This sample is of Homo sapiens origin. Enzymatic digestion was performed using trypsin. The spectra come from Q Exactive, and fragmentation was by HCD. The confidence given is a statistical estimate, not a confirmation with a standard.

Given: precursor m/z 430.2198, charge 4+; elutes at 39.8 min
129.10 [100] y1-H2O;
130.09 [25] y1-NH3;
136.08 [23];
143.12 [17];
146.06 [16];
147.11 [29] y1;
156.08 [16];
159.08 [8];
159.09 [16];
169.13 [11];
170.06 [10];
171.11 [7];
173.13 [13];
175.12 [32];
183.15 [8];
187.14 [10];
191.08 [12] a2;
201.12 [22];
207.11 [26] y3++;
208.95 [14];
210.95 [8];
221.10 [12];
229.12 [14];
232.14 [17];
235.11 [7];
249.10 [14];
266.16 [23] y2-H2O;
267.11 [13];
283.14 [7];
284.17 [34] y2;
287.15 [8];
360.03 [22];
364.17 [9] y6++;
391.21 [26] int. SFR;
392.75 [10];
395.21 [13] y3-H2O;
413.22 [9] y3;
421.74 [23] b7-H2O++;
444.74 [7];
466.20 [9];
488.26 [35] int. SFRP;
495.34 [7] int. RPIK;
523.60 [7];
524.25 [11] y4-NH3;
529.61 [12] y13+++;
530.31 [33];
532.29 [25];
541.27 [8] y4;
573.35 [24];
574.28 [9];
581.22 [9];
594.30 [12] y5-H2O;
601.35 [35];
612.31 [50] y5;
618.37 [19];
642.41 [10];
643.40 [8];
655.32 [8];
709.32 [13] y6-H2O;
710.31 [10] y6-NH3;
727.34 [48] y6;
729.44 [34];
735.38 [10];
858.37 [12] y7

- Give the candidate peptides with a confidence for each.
  MSFRPIKMDAQEHK
Confidence: 99%

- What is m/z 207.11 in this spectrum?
  m/z 207.11 is identified as y3++, representing the last 3 residues (EHK), charge 2+.

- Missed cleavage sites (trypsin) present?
  Missed sites: 1, after K7.

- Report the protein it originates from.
  Beta-crystallin B1 (CRYBB1, P53674), residues 137 to 150.